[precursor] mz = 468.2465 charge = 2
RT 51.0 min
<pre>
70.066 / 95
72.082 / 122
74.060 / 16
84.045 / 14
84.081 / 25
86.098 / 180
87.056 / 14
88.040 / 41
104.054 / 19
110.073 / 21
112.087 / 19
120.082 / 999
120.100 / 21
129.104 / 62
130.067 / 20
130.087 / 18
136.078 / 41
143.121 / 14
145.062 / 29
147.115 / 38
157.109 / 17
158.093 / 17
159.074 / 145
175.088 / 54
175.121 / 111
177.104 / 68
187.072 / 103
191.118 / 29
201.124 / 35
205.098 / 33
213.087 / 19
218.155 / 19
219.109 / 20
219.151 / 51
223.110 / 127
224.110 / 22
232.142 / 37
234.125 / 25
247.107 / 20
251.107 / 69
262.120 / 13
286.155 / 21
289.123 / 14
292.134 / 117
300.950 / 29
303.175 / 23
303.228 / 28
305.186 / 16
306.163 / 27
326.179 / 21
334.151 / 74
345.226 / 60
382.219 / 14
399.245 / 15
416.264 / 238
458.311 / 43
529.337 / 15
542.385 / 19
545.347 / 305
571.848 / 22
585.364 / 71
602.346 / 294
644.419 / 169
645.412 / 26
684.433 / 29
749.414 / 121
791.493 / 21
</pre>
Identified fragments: y1 = 175.121 | y2 = 303.175 | y3 = 416.264 | y4 = 602.346 | y5 = 749.414 | b2 = 187.072 | y1-18 = 157.109 | y1-17 = 158.093 | y2-17 = 286.155 | a1 = 88.040 | imm. Q-17 = 84.045 | imm. L/I = 86.098 | imm. R-17 = 112.087 | imm. F = 120.082
Proposed sequence: DAFWLQR, near certain, 98%
Calculated mass: 934.4661 Da | Precursor error: +13.2 ppm | Intensity explained: 47% | Organism: Homo sapiens | Observed mass: 934.478 Da | Order taken from the database: D1-A2

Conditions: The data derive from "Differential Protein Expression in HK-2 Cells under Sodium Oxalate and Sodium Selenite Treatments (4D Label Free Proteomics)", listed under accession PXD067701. Sample origin: Homo sapiens. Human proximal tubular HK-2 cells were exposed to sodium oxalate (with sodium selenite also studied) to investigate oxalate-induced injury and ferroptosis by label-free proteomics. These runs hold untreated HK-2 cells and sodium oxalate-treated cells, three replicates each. Conditions of this sample: strain: HK-2; material: cells. Digestion protease: trypsin. Tandem mass spectra were obtained on Q Exactive by means of HCD fragmentation.